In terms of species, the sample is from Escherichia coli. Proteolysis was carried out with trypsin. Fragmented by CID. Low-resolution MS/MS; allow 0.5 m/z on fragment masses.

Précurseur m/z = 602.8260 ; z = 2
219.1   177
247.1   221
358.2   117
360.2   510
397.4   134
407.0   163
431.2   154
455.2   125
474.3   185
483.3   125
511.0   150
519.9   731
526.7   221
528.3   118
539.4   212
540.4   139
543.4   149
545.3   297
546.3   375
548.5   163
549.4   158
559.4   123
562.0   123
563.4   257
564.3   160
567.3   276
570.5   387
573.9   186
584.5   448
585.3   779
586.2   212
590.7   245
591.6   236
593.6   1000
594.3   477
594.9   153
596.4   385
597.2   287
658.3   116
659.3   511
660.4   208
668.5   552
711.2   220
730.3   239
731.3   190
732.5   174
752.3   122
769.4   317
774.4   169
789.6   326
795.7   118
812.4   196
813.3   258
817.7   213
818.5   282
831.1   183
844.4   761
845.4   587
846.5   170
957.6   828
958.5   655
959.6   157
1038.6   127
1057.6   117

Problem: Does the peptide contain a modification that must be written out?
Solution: No modifications to list.

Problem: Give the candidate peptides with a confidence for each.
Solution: FAAALWANNVK, very strong, 99%

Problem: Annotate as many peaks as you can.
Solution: [(219.1, "b2"), (360.2, "y3"), (474.3, "y4 or b5"), (545.3, "y5"), (593.6, "precursor-H2O++"), (844.4, "y7"), (1057.6, "y10")]

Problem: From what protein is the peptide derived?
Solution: Probable transporter YedE (yedE, P31064), residues 92 to 102.

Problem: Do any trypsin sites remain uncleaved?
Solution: Zero missed sites.

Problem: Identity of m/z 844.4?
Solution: The peak at m/z 844.4 is assigned to y7, which represents the last 7 residues (LWANNVK), charge 1+.